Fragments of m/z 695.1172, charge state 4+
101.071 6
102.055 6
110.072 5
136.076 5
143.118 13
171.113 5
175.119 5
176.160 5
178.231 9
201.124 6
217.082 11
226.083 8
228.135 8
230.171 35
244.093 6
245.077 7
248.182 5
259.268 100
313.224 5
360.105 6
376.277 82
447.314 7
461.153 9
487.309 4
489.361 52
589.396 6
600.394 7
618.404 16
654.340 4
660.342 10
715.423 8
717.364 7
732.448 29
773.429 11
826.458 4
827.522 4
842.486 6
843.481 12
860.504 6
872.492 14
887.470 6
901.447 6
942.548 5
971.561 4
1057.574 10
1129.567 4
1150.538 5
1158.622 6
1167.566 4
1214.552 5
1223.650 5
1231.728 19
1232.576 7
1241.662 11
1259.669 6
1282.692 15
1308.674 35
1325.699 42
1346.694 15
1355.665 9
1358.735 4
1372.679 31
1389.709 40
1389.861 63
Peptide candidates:
#1 GLGIEK[TMT6plex]DDTTVTDEDVQNELK[TMT6plex] (prob. 0.99)
Modifications: a TMT 6/10/11-plex tag on K6 and a TMT 6/10/11-plex tag on K21; Elemental formula: C112[13C]8H199N27[15N]2O45; Calculated monoisotopic mass: 2776.4384 Da; Error: +0.5 ppm; Explained intensity: 39%; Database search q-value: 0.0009; Source protein: Trigger factor (tig, P80698); Position in protein: 123-143; Organism: Bacillus subtilis; Observed mass: 2776.440 Da; Residues whose order the peaks leave open: G1-L2, I4-K6, T12-V16
Peak assignments: 376.277 (y1), 489.361 (y2), 230.171 (whole tag), 732.448 (y4), 618.404 (y3), 143.118 (a2), 843.481 (y5-NH3), 1241.662 (b10-H2O), 1057.574 (b8), 461.153 (internal-TDED), 715.423 (y4-NH3), 228.135 (b3), 600.394 (y3-H2O), 717.364 (internal-EK[TMT6plex]DD), 860.504 (y5), 101.071 (immonium Q), 1259.669 (b10), 102.055 (immonium E), 360.105 (internal-DED), 1158.622 (b9), 942.548 (b7), 171.113 (b2), 1358.735 (b11), 827.522 (b6)

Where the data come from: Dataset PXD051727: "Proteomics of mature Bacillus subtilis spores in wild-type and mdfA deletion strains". Sample: Bacillus subtilis PY79. The sample: strain: PY79; material: mature spores; extract: high pH reversed-phase peptide fraction; fraction: 1. The proteins underwent trypsin digestion. Mass spectrometer: Orbitrap Fusion.